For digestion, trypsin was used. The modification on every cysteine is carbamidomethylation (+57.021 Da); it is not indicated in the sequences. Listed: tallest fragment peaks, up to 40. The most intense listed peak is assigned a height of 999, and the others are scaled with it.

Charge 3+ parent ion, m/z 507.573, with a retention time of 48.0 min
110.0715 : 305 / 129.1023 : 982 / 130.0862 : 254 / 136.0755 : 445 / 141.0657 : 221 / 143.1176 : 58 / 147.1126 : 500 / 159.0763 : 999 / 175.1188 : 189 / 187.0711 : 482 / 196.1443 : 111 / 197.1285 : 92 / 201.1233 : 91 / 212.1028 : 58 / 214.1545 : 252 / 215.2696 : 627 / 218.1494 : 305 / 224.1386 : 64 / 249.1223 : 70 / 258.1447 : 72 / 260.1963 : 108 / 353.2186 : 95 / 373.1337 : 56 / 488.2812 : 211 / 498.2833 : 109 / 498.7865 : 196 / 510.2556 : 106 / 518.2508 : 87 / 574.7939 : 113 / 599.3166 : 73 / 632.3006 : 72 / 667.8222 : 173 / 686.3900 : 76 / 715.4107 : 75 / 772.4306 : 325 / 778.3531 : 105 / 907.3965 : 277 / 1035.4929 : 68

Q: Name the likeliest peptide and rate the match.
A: DAADIKEMHYEAK
Estimated confidence: very high

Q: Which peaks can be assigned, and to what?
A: immonium H at 110.0715, y1-H2O at 129.1023, y1-NH3 at 130.0862, immonium Y at 136.0755, y1 at 147.1126, a2 at 159.0763, b2 at 187.0711, y2-NH3 at 201.1233, y2 at 218.1494, KE internal at 258.1447, b4 at 373.1337, y4 at 510.2556, y8 2+ at 518.2508, y9 2+ at 574.7939, y10 2+ at 632.3006, y11 2+ at 667.8222, y6 at 778.3531, y7 at 907.3965, y8 at 1035.4929

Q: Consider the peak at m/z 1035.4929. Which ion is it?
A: The peak at m/z 1035.4929 is the ion y8, which here means the last 8 residues (KEMHYEAK), charge 1+.

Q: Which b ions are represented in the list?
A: b2 and b4.

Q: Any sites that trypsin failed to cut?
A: Yes: after K6 (1 in all).

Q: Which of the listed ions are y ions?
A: y1, y2, y4, y6, y7, y8, y9, y10 and y11.